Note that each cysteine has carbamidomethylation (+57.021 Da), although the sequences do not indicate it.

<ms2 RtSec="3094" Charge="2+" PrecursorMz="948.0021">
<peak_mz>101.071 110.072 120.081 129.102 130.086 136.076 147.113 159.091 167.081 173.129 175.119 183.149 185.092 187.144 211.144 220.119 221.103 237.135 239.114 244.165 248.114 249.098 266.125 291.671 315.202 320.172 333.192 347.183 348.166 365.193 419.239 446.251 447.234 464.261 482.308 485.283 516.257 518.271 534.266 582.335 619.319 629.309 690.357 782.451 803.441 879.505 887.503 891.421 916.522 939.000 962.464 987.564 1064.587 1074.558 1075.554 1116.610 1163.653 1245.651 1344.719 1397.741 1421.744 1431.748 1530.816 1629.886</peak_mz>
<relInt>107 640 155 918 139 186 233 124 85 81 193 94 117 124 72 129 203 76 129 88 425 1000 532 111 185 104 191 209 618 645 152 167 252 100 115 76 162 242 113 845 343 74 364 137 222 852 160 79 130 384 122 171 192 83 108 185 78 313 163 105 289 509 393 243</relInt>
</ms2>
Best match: QHVVSVEEALLATGQWK
Confidence: confident
Modified residues: none | Monoisotopic mass: 1893.9949 Da | Precursor error: -2.8 ppm | Intensity explained: 67% | Backbone bonds with an ion: 14 of 16 | Neutral mass: 1893.990 Da
Assigned peaks: 249.098 -> b2-NH3; 129.102 -> y1-H2O; 365.193 -> b3; 110.072 -> imm. H; 348.166 -> b3-NH3; 266.125 -> b2; 1431.748 -> y13; 248.114 -> b2-H2O; 1530.816 -> y14; 939.000 -> precursor-H2O²⁺; 690.357 -> y6; 619.319 -> y5; 1245.651 -> y11; 447.234 -> b4-NH3; 1629.886 -> y15; 518.271 -> y4; 147.113 -> y1; 803.441 -> y7; 347.183 -> b3-H2O; 333.192 -> y2; 1116.610 -> y10; 987.564 -> y9; 446.251 -> b4-H2O; 1344.719 -> y12; 130.086 -> y1-NH3; 916.522 -> y8; 159.091 -> imm. W; 962.464 -> b9-NH3; 534.266 -> b5-NH3; 1075.554 -> b10-H2O M+1; 101.071 -> a1; 464.261 -> b4; 1074.558 -> b10-H2O; 891.421 -> b8-NH3; 485.283 -> y9-H2O²⁺; 237.135 -> int. HV

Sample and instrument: Species in the dataset: Homo sapiens and Mycobacterium tuberculosis H37Rv. The sample: material: exhaled breath condensate; extract: total protein, trypsin digest. The protease used was trypsin. Acquired on Q Exactive HF-X.